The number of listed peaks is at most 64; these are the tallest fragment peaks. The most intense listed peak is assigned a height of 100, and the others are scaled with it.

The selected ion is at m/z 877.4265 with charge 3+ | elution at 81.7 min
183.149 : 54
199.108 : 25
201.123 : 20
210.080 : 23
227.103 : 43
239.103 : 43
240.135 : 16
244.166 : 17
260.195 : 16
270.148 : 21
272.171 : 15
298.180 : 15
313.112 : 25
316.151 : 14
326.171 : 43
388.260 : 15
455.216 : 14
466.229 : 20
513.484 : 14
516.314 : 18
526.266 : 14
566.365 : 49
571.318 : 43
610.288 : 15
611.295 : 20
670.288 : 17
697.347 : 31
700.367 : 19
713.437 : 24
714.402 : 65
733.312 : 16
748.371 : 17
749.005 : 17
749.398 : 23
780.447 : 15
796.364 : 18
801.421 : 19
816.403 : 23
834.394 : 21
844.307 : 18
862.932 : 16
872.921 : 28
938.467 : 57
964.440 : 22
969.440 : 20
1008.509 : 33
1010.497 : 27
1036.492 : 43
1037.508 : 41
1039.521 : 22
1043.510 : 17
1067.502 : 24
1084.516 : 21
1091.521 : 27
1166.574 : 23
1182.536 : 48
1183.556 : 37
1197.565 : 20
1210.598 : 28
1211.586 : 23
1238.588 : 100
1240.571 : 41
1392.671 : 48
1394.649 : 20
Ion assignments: 260.20 = y2, 326.17 = internal-PID, 388.26 = y3, 516.31 = y4, 611.30 = b10-NH3++, 714.40 = b6, 938.47 = y7, 1008.51 = b8, 1067.50 = y8, 1091.52 = b9-H2O, 1182.54 = y9, 1238.59 = b10, 1392.67 = y11
Suggested sequence: [Delta:H(2)C(2)]-RGFEVVYMTEPIDEYC[Carbamidomethyl]VQQLK (very low)

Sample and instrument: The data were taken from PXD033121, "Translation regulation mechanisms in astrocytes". Origin (species): Mus musculus. Proteolysis was carried out with trypsin. MS/MS on Q Exactive HF, fragmentation by HCD.